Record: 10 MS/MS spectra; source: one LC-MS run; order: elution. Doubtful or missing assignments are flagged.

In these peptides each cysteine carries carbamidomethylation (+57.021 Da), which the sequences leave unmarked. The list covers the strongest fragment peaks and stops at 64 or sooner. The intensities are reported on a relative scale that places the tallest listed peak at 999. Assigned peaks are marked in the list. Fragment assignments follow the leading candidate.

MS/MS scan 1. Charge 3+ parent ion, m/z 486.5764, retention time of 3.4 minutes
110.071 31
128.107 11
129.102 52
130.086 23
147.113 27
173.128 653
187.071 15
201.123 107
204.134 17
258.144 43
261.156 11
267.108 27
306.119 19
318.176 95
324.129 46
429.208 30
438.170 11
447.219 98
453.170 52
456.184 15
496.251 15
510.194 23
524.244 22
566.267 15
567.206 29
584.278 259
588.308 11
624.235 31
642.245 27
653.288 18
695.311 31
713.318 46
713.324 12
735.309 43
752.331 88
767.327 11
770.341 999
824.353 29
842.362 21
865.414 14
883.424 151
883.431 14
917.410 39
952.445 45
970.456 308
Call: no reliable match

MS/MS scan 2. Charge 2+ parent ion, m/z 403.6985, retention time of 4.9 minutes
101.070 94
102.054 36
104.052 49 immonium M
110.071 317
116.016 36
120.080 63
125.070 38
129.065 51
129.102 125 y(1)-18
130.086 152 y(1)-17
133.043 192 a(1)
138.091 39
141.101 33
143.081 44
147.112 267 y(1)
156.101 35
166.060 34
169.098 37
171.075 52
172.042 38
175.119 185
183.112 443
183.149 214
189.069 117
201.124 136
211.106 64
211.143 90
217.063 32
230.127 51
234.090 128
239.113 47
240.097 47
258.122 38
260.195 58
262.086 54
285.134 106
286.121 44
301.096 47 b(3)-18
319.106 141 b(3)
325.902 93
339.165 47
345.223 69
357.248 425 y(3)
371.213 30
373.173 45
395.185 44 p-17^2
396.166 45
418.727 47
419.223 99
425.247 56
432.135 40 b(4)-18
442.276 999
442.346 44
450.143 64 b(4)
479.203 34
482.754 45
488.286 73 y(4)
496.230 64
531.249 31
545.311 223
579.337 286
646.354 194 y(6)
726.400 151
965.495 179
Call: CGTMIPK
Confidence in the match: very low
Runners-up: -

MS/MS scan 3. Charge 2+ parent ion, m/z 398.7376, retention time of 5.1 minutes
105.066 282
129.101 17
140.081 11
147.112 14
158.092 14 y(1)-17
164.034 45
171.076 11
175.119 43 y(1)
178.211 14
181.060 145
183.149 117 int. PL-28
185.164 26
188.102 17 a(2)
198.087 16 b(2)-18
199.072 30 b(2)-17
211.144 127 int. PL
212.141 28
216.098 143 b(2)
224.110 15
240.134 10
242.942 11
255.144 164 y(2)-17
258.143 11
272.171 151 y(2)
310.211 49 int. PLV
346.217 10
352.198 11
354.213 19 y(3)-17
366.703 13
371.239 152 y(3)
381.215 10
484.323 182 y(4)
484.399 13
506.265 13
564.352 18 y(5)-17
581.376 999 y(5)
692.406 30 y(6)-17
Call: SQPLVPR
Confidence in the match: fairly high
Runners-up: -
Molecular formula: C35H61N11O10
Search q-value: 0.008

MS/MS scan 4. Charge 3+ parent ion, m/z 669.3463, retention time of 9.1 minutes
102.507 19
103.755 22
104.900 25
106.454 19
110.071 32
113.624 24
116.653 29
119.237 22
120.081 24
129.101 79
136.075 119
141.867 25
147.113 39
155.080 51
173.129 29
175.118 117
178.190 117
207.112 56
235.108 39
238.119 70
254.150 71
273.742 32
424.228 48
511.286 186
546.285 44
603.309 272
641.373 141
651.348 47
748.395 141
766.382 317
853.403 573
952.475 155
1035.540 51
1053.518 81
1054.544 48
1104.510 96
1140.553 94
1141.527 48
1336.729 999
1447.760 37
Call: no reliable match

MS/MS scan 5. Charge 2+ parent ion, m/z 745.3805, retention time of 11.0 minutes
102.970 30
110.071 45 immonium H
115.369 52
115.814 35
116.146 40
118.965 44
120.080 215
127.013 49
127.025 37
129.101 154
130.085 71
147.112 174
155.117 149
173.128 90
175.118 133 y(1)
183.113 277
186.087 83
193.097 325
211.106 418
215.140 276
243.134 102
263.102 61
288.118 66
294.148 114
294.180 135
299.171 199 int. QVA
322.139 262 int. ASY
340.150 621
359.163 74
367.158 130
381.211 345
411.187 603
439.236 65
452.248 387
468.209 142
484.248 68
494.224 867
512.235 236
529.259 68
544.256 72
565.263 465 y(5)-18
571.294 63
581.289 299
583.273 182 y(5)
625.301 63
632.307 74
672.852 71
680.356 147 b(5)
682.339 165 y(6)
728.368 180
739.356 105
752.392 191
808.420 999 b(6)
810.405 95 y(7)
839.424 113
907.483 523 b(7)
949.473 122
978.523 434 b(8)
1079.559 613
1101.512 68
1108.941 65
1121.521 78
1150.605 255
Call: KEREHQVASYSR
Confidence in the match: very low
Runners-up: -

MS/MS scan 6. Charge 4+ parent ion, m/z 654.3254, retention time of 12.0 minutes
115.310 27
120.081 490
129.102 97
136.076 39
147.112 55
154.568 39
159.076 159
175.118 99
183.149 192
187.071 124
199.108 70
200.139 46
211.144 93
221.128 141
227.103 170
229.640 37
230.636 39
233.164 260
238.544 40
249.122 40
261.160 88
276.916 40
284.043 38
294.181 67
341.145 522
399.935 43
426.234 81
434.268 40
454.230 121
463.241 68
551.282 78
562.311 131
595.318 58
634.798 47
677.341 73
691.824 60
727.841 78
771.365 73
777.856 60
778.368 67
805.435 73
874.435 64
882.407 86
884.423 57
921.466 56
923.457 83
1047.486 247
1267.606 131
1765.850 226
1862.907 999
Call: not identified

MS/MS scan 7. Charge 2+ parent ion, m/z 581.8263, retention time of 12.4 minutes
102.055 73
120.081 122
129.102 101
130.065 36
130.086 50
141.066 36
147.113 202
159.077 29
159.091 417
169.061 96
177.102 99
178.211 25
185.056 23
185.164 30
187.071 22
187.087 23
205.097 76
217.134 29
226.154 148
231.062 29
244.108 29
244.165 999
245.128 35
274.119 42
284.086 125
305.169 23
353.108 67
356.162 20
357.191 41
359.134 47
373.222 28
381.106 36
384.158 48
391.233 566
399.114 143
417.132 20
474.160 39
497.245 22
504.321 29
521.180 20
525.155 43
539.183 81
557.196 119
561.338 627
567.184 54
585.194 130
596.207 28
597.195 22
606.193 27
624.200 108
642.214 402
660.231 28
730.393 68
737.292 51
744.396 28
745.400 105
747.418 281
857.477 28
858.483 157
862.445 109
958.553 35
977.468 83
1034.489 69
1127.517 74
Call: unknown
Part of the spectrum fits: EGDDWGIFPK [z=2] - y(1) 147.11 | b(2) 187.07 | y(2) 244.17 | y(3) 391.23 | y(4) 504.32 | y(5) 561.34 | y(6) 747.42 | y(7) 862.45 | y(8) 977.47 | y(9) 1034.49

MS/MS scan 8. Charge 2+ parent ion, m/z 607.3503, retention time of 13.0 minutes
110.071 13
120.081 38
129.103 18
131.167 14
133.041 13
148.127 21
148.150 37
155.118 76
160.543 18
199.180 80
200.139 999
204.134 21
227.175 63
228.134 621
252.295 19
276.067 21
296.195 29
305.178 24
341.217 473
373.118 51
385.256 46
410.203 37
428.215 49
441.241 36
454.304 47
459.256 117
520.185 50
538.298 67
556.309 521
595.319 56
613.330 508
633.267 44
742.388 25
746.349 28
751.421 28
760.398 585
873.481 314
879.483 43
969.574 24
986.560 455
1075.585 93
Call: no peptide assigned

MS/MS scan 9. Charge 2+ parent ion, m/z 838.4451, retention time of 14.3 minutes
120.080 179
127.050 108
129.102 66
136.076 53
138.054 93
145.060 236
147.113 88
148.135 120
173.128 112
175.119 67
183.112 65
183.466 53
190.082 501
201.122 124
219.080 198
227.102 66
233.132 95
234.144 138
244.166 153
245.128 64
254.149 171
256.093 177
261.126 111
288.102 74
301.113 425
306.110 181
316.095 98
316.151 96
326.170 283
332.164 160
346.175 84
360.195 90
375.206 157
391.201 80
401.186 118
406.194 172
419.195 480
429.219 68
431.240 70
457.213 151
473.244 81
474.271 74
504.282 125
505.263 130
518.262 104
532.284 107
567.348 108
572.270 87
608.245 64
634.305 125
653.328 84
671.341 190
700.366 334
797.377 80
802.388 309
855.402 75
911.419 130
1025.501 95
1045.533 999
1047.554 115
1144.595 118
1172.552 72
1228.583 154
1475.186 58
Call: unidentified

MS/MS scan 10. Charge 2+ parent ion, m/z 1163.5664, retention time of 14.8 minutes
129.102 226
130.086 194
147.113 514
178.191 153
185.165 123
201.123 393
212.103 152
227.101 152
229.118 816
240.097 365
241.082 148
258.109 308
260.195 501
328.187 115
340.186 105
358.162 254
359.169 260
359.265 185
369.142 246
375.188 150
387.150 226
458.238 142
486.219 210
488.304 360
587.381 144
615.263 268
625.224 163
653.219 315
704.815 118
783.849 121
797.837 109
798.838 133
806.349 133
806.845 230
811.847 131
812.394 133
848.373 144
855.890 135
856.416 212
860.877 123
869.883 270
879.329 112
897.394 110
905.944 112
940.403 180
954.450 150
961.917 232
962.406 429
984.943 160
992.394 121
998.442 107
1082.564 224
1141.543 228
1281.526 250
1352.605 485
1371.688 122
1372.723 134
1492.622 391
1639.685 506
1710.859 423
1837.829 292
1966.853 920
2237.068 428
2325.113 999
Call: unassigned

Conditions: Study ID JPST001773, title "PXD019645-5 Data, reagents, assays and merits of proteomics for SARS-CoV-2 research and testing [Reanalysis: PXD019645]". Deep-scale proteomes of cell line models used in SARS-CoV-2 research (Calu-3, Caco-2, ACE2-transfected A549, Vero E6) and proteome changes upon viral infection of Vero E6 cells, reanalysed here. Digestion of the proteins employed trypsin. MS/MS acquired on Orbitrap Fusion Lumos.